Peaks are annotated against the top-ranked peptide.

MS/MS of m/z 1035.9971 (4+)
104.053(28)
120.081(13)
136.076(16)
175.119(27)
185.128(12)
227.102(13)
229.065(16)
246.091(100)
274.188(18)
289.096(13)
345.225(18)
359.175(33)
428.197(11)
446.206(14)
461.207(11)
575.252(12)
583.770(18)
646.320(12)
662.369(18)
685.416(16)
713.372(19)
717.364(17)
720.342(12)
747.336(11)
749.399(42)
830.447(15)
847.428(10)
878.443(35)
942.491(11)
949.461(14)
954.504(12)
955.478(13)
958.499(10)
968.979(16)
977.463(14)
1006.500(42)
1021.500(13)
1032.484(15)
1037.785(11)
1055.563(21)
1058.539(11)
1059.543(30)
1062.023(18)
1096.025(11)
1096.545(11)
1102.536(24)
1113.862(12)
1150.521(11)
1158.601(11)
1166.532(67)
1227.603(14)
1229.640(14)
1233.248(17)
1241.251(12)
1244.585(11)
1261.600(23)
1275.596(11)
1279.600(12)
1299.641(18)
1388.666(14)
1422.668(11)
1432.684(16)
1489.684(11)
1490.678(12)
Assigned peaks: 175.119 [y1 +R] | 274.188 [y2 +V] | 345.225 [y3 +A] | 662.369 [y6 +GM[+15.9949]L] | 749.399 [y7 +S] | 878.443 [y8 +E] | 1006.500 [y9 +Q] | 1166.532 [y10 +C[+57.0215]] | 583.770 [y10++] | 1261.600 [y34+++] | 246.091 [b2 +MN] | 359.175 [b3 +L] | 446.206 [b4 +S] | 575.252 [b5 +E] | 1102.536 [y10-CH4SO] | 229.065 [b2-NH3] | 428.197 [b4-H2O] | 1422.668 [b26-H2O++] | 185.128 [internal LA] | 289.096 [internal C[+57.0215]Q] | 104.053 [Imm-M] | 136.076 [Imm-Y]
Proposed sequence: MNLSEEVDLEDYVARPDKISGADINSIC[+57.0215]QESGM[+15.9949]LAVR - 90%
Modifications: carbamidomethylation on C28 and oxidation on M33 | Monoisotopic mass: 4139.9450 Da | From protein: 26S proteasome regulatory subunit 6B (PSMC4, P43686) | Position in protein: 352-388 | Precursor neutral mass: 4139.959 Da | Residues whose order the peaks leave open: M1-N2, E6-I27, G32-L34

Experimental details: The sample comes from Homo sapiens. Proteins were proteolysed with trypsin. Fragmentation technique: HCD.